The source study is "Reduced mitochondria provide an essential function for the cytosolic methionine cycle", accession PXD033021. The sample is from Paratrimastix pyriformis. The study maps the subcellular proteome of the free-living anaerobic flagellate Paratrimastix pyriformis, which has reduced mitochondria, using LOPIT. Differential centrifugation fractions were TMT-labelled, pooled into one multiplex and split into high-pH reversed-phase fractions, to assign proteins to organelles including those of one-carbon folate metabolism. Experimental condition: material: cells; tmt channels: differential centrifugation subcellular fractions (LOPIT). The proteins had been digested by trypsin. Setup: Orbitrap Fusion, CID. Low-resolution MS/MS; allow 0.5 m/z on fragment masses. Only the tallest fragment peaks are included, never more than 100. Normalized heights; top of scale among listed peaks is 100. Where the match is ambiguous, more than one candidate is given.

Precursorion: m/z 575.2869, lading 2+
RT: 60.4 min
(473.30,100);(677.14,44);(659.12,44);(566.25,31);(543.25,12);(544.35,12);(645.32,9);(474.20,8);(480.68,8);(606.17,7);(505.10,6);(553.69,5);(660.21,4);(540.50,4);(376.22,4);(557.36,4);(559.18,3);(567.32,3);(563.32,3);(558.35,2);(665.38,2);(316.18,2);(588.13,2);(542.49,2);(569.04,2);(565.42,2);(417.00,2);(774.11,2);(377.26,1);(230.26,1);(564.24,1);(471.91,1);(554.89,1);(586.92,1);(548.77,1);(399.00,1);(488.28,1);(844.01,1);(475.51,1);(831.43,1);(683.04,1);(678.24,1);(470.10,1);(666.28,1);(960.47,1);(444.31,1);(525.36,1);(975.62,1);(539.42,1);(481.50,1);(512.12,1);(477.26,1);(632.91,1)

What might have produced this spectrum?
1. (+42.01)-M(+15.99)EGETAPK(+229.16) (0.99)

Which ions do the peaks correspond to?
376.22  y1
473.30  y2
474.20  y2+i
480.68  y7^2
505.10  b4
544.35  y3
566.25  precursor-H2O^2
588.13  b5-H2O
606.17  b5
645.32  y4
659.12  b6-H2O
677.14  b6
678.24  b6+i